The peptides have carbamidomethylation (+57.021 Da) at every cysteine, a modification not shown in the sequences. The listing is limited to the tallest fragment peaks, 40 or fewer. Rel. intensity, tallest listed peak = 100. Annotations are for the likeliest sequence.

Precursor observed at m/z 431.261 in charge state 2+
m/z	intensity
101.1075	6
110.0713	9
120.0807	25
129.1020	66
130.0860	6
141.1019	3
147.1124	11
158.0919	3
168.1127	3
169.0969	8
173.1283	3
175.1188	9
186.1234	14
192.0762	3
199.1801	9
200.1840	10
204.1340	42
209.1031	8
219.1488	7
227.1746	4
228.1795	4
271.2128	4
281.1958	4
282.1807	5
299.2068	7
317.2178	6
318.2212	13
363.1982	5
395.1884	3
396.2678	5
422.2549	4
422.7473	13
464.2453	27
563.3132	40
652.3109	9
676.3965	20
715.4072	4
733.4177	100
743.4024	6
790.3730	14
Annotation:
175.1188  y1+ +R
363.1982  y3+ +TS
464.2453  y4+ +T
563.3132  y5+ +V
676.3965  y6+ +I
733.4177  y7+ +G
186.1234  b2+ +KG
299.2068  b3+ +I
158.0919  y1-NH3+
715.4072  y7-H2O+
168.1127  b2-H2O+
169.0969  b2-NH3+
281.1958  b3-H2O+
282.1807  b3-NH3+
101.1075  a1+
271.2128  a3+
422.2549  precursor-H2O++
422.7473  precursor-NH3++
Likeliest peptide: KGIVTTSR, probability 0.99
Chemical formula: C36H68N12O12; Share of listed intensity explained: 51%; From protein: Prostaglandin F2 receptor negative regulator (PTGFRN, Q9P2B2); Residues: 752-759; Taxon: Homo sapiens; Observed mass: 860.507 Da

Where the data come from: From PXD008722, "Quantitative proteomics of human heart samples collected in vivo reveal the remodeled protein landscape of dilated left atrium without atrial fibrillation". The biological material was derived from Homo sapiens. Experimental condition: material: right atrium biopsy; clinical group: mitral valve regurgitation; fraction: 8. Proteolytic enzyme: trypsin. Fragmentation: HCD; instrument: Q Exactive.